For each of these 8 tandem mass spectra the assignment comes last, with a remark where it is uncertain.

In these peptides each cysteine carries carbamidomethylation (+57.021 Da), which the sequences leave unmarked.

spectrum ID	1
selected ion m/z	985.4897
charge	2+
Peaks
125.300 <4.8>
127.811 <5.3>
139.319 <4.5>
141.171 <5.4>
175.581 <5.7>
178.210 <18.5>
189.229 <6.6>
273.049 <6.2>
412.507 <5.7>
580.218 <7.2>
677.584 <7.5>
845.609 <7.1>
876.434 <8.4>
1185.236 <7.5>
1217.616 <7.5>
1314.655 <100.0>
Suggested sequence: GLEENLPPLMGIQSCPSK
P(correct): 0.60
Peak assignments: 876.434 (y8), 1217.616 (y11 +PLM), 1314.655 (y12 +P)

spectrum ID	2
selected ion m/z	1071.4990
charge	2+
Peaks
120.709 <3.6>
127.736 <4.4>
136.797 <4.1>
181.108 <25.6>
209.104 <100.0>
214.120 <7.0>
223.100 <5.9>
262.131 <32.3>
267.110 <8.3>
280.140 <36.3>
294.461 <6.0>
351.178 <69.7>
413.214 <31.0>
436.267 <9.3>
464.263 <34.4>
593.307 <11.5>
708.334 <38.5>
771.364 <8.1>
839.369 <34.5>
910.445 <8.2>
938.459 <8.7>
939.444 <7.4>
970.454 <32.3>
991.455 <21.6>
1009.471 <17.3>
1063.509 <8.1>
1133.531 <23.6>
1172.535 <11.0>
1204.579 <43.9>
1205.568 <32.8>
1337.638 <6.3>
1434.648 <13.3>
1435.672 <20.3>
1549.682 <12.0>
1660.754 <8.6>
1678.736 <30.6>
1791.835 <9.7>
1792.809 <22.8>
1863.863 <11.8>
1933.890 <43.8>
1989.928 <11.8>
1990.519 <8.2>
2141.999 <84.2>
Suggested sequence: HAAAIEDMVAYAQETQHEK
P(correct): 0.99
Precursor mass error: -0.6 ppm
Share of listed intensity explained: 84%
Backbone bonds with an ion: 12 of 18
Protein match: 26S proteasome non-ATPase regulatory subunit 1 (LOC118267453, A0A2H1W0Q6)
Protein's organism: Spodoptera frugiperda
Peak assignments: 413.214 (y3 +HEK), 771.364 (y6 +ETQ), 970.454 (y8 +AQ), 1133.531 (y9 +Y), 1204.579 (y10 +A), 1434.648 (y12 +MV), 1549.682 (y13 +D), 1678.736 (y14 +E), 1791.835 (y15 +I), 1933.890 (y17 +AA), 209.104 (b2 +HA), 280.140 (b3 +A), 351.178 (b4 +A), 464.263 (b5 +I), 593.307 (b6 +E), 708.334 (b7 +D), 839.369 (b8 +M), 938.459 (b9 +V), 1009.471 (b10 +A), 1172.535 (b11 +Y), 1660.754 (y14-H2O), 262.131 (b3-H2O), 991.455 (b10-H2O), 181.108 (a2), 436.267 (a5), 910.445 (a9), 2141.999 (prec), 214.120 (internal-AAA), 267.110 (internal-HE)

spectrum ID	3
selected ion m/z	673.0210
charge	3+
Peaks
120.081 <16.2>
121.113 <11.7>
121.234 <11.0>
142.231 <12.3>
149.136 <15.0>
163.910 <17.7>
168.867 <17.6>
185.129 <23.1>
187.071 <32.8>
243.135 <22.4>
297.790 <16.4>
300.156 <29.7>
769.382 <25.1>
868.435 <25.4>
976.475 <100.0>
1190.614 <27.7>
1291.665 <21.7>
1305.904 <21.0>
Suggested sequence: DALLALETTIADTYLEHK
P(correct): 0.90
Precursor mass error: -0.2 ppm
Share of listed intensity explained: 58%
Backbone bonds with an ion: 5 of 17
Protein match: Exocyst complex component 2 (LOC113492860, A0A7E5VDK1)
Protein's organism: Trichoplusia ni
Peak assignments: 976.475 (y8), 1190.614 (y10 +TI), 1291.665 (y11 +T), 187.071 (b2 +DA), 300.156 (b3 +L), 185.129 (internal-AL), 243.135 (internal-LE)

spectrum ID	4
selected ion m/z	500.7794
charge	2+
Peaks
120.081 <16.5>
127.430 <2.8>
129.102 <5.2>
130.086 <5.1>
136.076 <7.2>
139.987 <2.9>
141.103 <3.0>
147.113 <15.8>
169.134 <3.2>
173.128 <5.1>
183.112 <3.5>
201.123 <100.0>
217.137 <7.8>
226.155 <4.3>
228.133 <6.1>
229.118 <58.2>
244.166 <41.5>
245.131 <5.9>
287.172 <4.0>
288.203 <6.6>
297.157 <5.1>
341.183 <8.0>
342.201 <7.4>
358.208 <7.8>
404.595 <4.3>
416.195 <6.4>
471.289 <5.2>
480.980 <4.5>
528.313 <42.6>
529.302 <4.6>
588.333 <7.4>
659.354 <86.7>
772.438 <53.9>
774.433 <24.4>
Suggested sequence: DLLMGLNPK
P(correct): 0.99
Precursor mass error: +1.9 ppm
Share of listed intensity explained: 82%
Backbone bonds with an ion: 7 of 8
Peak assignments: 147.113 (y1 +K), 244.166 (y2 +P), 358.208 (y3 +N), 471.289 (y4 +L), 528.313 (y5 +G), 659.354 (y6 +M), 772.438 (y7 +L), 229.118 (b2 +DL), 342.201 (b3 +L), 129.102 (y1-H2O), 130.086 (y1-NH3), 226.155 (y2-H2O), 341.183 (y3-NH3), 201.123 (a2), 217.137 (internal-LM-CO), 228.133 (internal-LN), 245.131 (internal-LM), 416.195 (internal-MGLN)

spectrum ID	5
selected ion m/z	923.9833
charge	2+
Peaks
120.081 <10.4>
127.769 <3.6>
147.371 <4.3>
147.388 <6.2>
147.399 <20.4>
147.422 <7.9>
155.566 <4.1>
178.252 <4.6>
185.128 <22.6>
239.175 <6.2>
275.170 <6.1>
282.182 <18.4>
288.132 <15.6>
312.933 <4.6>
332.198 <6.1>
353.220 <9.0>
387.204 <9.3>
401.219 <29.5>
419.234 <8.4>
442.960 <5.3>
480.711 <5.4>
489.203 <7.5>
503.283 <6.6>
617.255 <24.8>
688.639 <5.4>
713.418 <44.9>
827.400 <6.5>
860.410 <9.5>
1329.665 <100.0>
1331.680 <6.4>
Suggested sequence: IAFSVPFDEQPIIDQK
P(correct): 0.90
Precursor mass error: +0.4 ppm
Share of listed intensity explained: 62%
Backbone bonds with an ion: 7 of 15
Protein match: Glyoxalase domain-containing protein 4 (LOC113491685, A0A7E5V8F7)
Protein's organism: Trichoplusia ni
Peak assignments: 275.170 (y2 +QK), 503.283 (y4 +ID), 713.418 (y6 +PI), 1329.665 (y11), 185.128 (b2 +IA), 332.198 (b3 +F), 419.234 (b4 +S), 401.219 (b4-H2O), 617.255 (internal-PFDEQ), 120.081 (Imm-F)

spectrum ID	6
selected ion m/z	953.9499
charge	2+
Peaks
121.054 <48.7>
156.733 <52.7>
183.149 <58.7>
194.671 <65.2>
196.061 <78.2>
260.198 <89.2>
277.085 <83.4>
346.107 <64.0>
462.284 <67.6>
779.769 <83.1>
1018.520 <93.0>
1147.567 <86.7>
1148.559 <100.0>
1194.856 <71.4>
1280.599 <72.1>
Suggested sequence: EM(+15.99)SPLWEMVQEGVDIK
P(correct): 0.90
Precursor mass error: +0.0 ppm
Share of listed intensity explained: 37%
Backbone bonds with an ion: 4 of 15
Peak assignments: 260.198 (y2 +IK), 1018.520 (y9), 1147.567 (y10 +E), 277.085 (b2 +EM(+15.99)), 346.107 (b3-H2O)

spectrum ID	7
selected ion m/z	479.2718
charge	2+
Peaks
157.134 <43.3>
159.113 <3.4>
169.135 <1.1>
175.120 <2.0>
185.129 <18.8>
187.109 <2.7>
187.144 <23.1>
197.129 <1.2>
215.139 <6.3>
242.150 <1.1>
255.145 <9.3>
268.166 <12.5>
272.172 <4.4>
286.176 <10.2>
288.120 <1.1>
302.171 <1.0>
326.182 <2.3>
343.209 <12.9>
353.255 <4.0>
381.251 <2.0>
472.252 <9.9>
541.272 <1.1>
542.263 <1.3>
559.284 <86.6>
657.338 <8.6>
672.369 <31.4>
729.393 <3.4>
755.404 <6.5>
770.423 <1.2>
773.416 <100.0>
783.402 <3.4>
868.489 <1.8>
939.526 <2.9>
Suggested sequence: AITISEAPR
P(correct): 0.99
Precursor mass error: -0.1 ppm
Share of listed intensity explained: 92%
Backbone bonds with an ion: 7 of 8
Peak assignments: 175.120 (y1 +R), 272.172 (y2 +P), 343.209 (y3 +A), 472.252 (y4 +E), 559.284 (y5 +S), 672.369 (y6 +I), 773.416 (y7 +T), 185.129 (b2 +AI), 286.176 (b3 +T), 255.145 (y2-NH3), 326.182 (y3-NH3), 541.272 (y5-H2O), 542.263 (y5-NH3), 755.404 (y7-H2O), 868.489 (y8-H2O), 268.166 (b3-H2O), 381.251 (b4-H2O), 157.134 (a2), 187.144 (internal-IT-CO), 197.129 (internal-IT-H2O), 215.139 (internal-IT), 288.120 (internal-SEA), 302.171 (internal-TIS)

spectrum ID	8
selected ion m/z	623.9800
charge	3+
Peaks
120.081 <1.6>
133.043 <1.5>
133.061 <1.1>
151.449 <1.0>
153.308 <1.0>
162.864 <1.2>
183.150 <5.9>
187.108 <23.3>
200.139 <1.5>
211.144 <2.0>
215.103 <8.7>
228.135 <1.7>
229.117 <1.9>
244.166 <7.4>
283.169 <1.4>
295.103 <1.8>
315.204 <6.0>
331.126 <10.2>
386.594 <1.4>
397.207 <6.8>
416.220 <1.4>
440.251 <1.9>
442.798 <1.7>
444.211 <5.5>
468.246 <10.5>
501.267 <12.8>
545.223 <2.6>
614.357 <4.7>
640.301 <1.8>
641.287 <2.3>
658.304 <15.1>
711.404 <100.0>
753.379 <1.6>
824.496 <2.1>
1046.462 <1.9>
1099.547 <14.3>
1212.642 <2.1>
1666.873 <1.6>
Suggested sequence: DVSENIIDCLPIGEAPK
P(correct): 0.99
Precursor mass error: -0.4 ppm
Share of listed intensity explained: 94%
Backbone bonds with an ion: 10 of 16
Protein match: Endoplasmic reticulum lectin 1 (LOC113497153, A0A7E5VVJ3)
Protein's organism: Trichoplusia ni
Peak assignments: 244.166 (y2 +PK), 315.204 (y3 +A), 501.267 (y5 +GE), 614.357 (y6 +I), 711.404 (y7 +P), 824.496 (y8 +L), 1099.547 (y10 +DC), 1212.642 (y11 +I), 215.103 (b2 +DV), 545.223 (b5 +SEN), 658.304 (b6 +I), 1046.462 (b9 +IDC), 640.301 (b6-H2O), 641.287 (b6-NH3), 753.379 (b7-H2O), 187.108 (a2), 183.150 (internal-LP-CO), 200.139 (internal-NI-CO), 211.144 (internal-LP), 228.135 (internal-NI), 229.117 (internal-ID), 331.126 (internal-SEN), 397.207 (internal-PIGE), 444.211 (internal-SENI), 468.246 (internal-PIGEA), 133.043 (Imm-C(cam))

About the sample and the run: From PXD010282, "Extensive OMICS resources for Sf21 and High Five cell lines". The study's record names Spodoptera frugiperda and Trichoplusia ni. The enzyme used for digestion was trypsin. Fragments with a clear isotope pattern were recalculated as singly charged ions.